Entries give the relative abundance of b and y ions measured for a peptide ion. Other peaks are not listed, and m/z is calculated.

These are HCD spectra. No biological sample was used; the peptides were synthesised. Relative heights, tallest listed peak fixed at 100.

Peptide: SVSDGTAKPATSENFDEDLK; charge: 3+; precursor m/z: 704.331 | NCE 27
147.113 3 y_1
187.108 40 b_2
260.197 10 y_2
274.140 6 b_3
375.224 2 y_3
383.685 1 y_6^2
389.167 1 b_4
440.706 1 y_7^2
504.266 3 y_4
619.293 6 y_5
683.312 6 y_12^2
747.360 5 y_13^2
766.362 6 y_6
782.878 5 y_14^2
833.402 5 y_15^2
861.913 20 y_16^2
880.405 9 y_7
914.458 1 b_10
919.426 16 y_17^2
962.942 100 y_18^2
1009.447 2 y_8
1015.505 2 b_11
1096.479 4 y_9
1197.527 2 y_10
1365.617 17 y_12

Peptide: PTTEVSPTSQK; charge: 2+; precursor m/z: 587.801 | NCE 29
147.113 5 y_1
199.108 37 b_2
275.171 3 y_2
300.155 6 b_3
362.203 6 y_3
429.198 28 b_4
463.251 2 y_4
488.751 2 y_9^2
528.266 15 b_5
539.275 2 y_10^2
560.304 33 y_5
615.298 9 b_6
647.336 58 y_6
746.404 43 y_7
813.399 2 b_8
875.447 29 y_8
900.431 1 b_9
976.495 100 y_9
1028.490 2 b_10
1077.542 48 y_10

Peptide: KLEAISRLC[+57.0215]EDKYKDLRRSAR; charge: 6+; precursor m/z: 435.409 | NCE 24
175.119 1 y_1
253.496 100 y_6^3
371.229 2 b_3
379.741 2 y_6^2
388.891 3 y_9^3
431.590 2 y_10^3
442.266 2 b_4
600.824 1 b_10^2
617.321 13 b_15^3

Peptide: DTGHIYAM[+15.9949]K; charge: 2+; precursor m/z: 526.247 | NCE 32
147.113 72 y_1
217.082 19 b_2
294.148 36 y_2
365.185 25 y_3
389.699 76 y_6^2
411.162 100 b_4
418.210 85 y_7^2
453.195 8 b_8^2
468.734 83 y_8^2
524.246 61 b_5
528.249 80 y_4
641.333 78 y_5
687.310 43 b_6
758.347 65 b_7
778.392 13 y_6
835.413 38 y_7
905.382 19 b_8

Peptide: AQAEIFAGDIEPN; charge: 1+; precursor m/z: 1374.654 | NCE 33
133.061 17 y_1
200.103 67 b_2
230.114 89 y_2
271.140 49 b_3
359.156 6 y_3
400.183 100 b_4
513.267 42 b_5
660.335 23 b_6
715.326 1 y_7
731.372 15 b_7
788.394 4 b_8
903.421 17 b_9
1016.505 3 b_10
1145.547 1 b_11

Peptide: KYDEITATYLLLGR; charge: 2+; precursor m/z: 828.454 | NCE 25
175.119 5 y_1
232.140 21 y_2
292.166 30 b_2
345.224 18 y_3
407.193 33 b_3
458.309 16 y_4
536.235 21 b_4
571.393 11 y_5
649.319 57 b_5
734.456 21 y_6
750.367 18 b_6
764.406 5 y_13^2
821.404 22 b_7
835.504 40 y_7
906.541 40 y_8
922.452 11 b_8
1007.588 100 y_9
1085.515 3 b_9
1120.672 27 y_10
1198.599 4 b_10
1249.715 17 y_11
1311.683 3 b_11
1364.742 23 y_12
1424.767 3 b_12
1527.805 13 y_13

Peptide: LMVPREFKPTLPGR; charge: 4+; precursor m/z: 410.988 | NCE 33
165.100 8 y_3^2
175.119 21 y_1
221.642 1 y_4^2
232.140 6 y_2
245.132 13 b_2
320.692 44 y_6^2
329.193 99 y_3
384.740 2 y_7^2
433.251 6 y_11^3
442.277 35 y_4
466.273 12 y_12^3
509.954 7 y_13^3
543.325 52 y_5
600.846 2 y_10^2
640.378 100 y_6
649.372 96 y_11^2
698.907 10 y_12^2
705.402 9 b_12^2
768.473 2 y_7
873.465 1 b_7
915.541 1 y_8
1001.560 2 b_8
1044.584 2 y_9